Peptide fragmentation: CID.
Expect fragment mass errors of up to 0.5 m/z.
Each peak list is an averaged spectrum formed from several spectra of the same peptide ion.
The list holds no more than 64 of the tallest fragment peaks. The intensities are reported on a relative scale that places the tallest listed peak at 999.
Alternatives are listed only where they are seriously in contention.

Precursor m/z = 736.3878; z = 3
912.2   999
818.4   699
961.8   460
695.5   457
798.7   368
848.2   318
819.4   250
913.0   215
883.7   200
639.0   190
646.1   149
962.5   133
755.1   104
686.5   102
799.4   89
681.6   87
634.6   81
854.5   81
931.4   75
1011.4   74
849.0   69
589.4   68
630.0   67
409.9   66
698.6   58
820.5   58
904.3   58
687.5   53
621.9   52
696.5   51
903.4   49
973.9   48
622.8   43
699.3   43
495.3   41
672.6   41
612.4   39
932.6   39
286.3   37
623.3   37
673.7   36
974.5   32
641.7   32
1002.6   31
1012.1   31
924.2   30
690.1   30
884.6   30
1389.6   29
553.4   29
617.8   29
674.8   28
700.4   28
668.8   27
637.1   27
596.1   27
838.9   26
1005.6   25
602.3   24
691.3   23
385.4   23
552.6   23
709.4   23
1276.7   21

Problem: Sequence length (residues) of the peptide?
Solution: Its length is 21 residues.

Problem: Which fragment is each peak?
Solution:
mz,ion
818.4,y7
409.9,y7++
931.4,y8 +L
1002.6,y9 +A
634.6,y11++ +HQ
698.6,y12++ +Q
755.1,y13++ +I
798.7,y14++ +S
848.2,y15++ +V
883.7,y16++ +A
912.2,y17++ +G
961.8,y18++ +V
286.3,b3 +GEV
385.4,b4 +V
612.4,b7 +GAV
699.3,b8 +S
1276.7,b13
639.0,b13++
1389.6,b14 +L
695.5,b14++
924.2,b18++
495.3,b6-H2O
686.5,b14-H2O++
819.4,y7 M+1
932.6,y8 M+1

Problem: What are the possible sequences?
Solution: GEVVGAVSIQHQALPSC[+57.0215]LVDK
Est. probability: 99%

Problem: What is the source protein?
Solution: HTH-type transcriptional regulator ArgP (argP, P0A8S1), residues 138 to 158.